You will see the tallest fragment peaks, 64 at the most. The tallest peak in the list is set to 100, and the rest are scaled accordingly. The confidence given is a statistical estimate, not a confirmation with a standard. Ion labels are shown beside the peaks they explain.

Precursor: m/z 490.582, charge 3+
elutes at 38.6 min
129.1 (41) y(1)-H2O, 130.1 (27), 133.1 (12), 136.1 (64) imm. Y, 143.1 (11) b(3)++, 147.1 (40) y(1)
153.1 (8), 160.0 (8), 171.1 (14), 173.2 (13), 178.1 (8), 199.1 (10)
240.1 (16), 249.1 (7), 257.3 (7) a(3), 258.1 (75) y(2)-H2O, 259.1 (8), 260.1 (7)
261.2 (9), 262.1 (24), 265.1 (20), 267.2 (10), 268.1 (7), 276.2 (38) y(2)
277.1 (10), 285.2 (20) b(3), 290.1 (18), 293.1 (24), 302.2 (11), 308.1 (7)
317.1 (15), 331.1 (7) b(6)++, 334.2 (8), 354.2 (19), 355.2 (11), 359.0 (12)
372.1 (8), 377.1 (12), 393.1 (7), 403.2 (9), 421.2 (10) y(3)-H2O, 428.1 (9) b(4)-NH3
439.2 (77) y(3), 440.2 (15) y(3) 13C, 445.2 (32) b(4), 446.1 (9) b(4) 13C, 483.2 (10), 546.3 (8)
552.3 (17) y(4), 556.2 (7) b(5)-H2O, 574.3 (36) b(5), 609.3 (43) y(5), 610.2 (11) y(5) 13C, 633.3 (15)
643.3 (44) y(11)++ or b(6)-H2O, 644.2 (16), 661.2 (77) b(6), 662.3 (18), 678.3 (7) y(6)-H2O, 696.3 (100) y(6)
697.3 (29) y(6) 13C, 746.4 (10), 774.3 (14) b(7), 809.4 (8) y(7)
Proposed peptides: {"KGVC[Carbamidomethyl]ESISGIYEK": "confident, 99%"}
Mods: carbamidomethylation on C4; Chemical formula: C63H104N16O22S; Explained intensity: 65%; Backbone bonds with an ion: 10 of 12; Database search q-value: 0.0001; Observed mass: 1468.724 Da; Order not shown by the fragments: K1-V3

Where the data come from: Protein cleavage by trypsin. For these spectra the fragmentation method was HCD. MS2 resolution: low (0.5 m/z tolerance).